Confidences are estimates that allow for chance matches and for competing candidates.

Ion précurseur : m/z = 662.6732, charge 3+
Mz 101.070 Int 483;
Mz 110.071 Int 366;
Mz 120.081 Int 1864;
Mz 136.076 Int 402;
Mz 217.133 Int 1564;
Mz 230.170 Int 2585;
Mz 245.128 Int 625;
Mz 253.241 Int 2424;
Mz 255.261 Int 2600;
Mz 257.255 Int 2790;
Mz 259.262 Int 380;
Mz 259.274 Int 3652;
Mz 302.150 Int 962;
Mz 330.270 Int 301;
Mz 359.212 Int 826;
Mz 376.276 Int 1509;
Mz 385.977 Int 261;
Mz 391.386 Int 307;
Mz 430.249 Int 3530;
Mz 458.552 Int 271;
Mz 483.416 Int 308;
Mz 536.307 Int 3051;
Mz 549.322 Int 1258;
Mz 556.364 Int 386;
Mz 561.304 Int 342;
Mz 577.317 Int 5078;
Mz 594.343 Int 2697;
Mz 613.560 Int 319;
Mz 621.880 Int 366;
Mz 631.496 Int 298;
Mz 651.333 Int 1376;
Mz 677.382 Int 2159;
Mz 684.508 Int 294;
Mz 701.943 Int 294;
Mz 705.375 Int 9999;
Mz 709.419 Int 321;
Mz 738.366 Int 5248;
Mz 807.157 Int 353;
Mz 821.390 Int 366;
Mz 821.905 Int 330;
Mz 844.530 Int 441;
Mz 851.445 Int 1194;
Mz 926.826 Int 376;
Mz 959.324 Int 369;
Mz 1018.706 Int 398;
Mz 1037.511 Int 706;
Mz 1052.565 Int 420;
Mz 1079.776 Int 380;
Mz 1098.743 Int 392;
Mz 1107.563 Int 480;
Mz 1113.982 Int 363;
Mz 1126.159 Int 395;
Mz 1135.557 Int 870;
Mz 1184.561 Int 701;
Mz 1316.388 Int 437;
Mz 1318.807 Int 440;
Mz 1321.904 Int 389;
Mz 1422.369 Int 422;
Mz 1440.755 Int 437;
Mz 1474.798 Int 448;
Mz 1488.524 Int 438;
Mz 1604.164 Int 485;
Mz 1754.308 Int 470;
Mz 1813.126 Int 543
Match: (tmt)-EAFQPFGEISDC(cam)K(tmt) (0.99)
Formula: C83[13C]8H138N18[15N]2O27S; Mass error: +0.4 ppm; Matched intensity: 61%; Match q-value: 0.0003; From protein: Nucleolysin TIA-1/TIAR (MGAL_10B070940, A0A8B6E3L4); Position in protein: 127-139; Taxon: Mytilus galloprovincialis; Measured neutral mass: 1984.998 Da
Assignments: 101.070 (immonium Q), 120.081 (immonium F), 217.133 (int PF-CO), 230.170 (whole tag), 245.128 (int PF), 302.150 (int PFG), 359.212 (b1), 376.276 (y1), 430.249 (b2), 536.307 (y2), 549.322 (a3), 577.317 (b3), 651.333 (y3), 677.382 (a4), 705.375 (b4), 738.366 (y4), 851.445 (y5), 1037.511 (y7), 1107.563 (a8), 1135.557 (b8)

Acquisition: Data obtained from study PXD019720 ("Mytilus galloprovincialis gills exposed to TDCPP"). Organism: Mytilus galloprovincialis. Recorded for this sample: run type: fraction series; material: gills; mixed conditions: control, solvent control (acetone) and TDCPP 10 µg/L at 7 and 28 days; extract: high pH reversed-phase peptide fraction; fraction: fraction 4. Peptides were produced with trypsin as the protease. The instrument in this experiment was LTQ Orbitrap Elite.